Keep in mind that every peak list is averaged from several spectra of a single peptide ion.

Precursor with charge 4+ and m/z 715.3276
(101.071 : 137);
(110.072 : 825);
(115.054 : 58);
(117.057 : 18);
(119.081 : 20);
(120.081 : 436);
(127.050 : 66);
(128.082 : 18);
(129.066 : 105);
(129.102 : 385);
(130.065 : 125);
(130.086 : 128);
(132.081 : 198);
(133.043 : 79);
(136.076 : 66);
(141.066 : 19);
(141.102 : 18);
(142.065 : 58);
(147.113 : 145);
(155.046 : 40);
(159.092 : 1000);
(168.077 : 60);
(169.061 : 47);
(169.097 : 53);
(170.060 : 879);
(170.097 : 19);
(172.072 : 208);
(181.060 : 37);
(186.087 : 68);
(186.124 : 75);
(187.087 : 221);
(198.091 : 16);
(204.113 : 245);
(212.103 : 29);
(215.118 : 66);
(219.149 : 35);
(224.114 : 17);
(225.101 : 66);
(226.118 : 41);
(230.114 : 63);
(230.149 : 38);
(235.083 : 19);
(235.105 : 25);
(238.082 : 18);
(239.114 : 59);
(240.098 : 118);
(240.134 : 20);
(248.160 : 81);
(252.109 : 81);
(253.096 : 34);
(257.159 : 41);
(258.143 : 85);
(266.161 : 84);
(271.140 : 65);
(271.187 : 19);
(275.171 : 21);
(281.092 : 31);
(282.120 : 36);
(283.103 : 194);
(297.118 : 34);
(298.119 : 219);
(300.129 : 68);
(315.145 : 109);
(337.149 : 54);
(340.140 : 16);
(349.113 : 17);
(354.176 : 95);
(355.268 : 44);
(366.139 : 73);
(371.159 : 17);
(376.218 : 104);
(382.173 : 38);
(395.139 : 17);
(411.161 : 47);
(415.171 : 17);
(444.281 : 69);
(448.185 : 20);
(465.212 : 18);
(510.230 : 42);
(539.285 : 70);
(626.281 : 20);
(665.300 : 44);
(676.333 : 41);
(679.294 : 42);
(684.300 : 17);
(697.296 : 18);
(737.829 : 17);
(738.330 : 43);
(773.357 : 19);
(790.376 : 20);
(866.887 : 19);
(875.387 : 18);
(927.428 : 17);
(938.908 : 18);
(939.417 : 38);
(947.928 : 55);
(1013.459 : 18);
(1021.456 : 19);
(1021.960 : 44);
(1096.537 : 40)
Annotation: [(101.07, "Imm-Q"), (110.07, "Imm-H"), (120.08, "Imm-F"), (129.10, "y1-H2O"), (130.09, "y1-NH3"), (133.04, "Imm-C(cam)"), (136.08, "Imm-Y"), (147.11, "y1"), (159.09, "Imm-W"), (226.12, "y5^3"), (257.16, "y2-H2O"), (258.14, "y2-NH3"), (271.14, "internal GNV"), (275.17, "y2"), (298.12, "b2-NH3"), (300.13, "internal QGN"), (315.15, "b2"), (376.22, "y3"), (395.14, "internal FSC(cam)"), (415.17, "internal NHY"), (539.29, "y4"), (676.33, "y5"), (773.36, "y6-NH3"), (790.38, "y6"), (927.43, "y7"), (947.93, "y15-NH3^2")]
Proposed peptides:
1. WQQGNVFSC(cam)SVM(cam)HEALHNHYTQK (prob. 0.80)
2. WQQGNVFSC(cam)SVMH(cam)EALHNHYTQK (prob. 0.05)
Localization is not certain.

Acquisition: Fragmentation type: HCD.